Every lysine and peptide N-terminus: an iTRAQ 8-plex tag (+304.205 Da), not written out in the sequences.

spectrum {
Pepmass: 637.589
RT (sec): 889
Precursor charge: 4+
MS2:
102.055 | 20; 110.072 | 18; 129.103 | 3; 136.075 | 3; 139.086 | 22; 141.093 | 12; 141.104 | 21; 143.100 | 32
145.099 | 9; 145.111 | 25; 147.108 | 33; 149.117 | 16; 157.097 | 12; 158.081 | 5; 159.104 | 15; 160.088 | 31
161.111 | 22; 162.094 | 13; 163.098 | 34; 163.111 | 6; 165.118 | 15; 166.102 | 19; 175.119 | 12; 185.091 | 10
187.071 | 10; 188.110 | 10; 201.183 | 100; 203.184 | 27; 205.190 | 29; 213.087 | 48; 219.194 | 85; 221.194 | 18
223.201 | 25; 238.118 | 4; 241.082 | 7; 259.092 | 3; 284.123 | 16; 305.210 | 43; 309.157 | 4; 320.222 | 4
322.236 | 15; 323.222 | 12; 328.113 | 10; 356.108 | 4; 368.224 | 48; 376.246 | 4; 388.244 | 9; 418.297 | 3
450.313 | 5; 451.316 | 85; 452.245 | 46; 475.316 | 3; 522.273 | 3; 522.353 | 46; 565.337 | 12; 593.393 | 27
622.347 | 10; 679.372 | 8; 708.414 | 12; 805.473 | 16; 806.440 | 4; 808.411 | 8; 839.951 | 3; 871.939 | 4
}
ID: M[+15.9949]LGGEEKEEDPDAAK - almost certain, 99%
Elemental formula: C87[13C]21H179N26[15N]3O38S
Calculated mass: 2546.3302 Da
Intensity explained: 29%
Bonds covered: 10 of 14
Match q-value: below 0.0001
Measured neutral mass: 2546.327 Da
Stretches of unproven order: E6-D10
Labelled peaks: {"102.06": "immonium E", "284.12": "internal-PDA", "305.21": "cleaved tag", "328.11": "internal-DPD", "451.32": "y1", "452.25": "b1", "522.35": "y2", "565.34": "b2", "593.39": "y3", "622.35": "b3", "679.37": "b4", "708.41": "y4", "805.47": "y5", "808.41": "b5", "871.94": "b10++"}

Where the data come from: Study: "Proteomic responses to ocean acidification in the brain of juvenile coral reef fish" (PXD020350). The sample was taken from Acanthochromis polyacanthus. Recorded for this sample: material: whole brain; time: juvenile, 5 weeks old; extract: protein, tryptic peptides, SCX fractionated; mixed channels: control and elevated CO2 (short-term, long-term, inter-generational) for sensitive and tolerant parental phenotypes. The peptides result from digestion with trypsin. Measured on Q Exactive HF.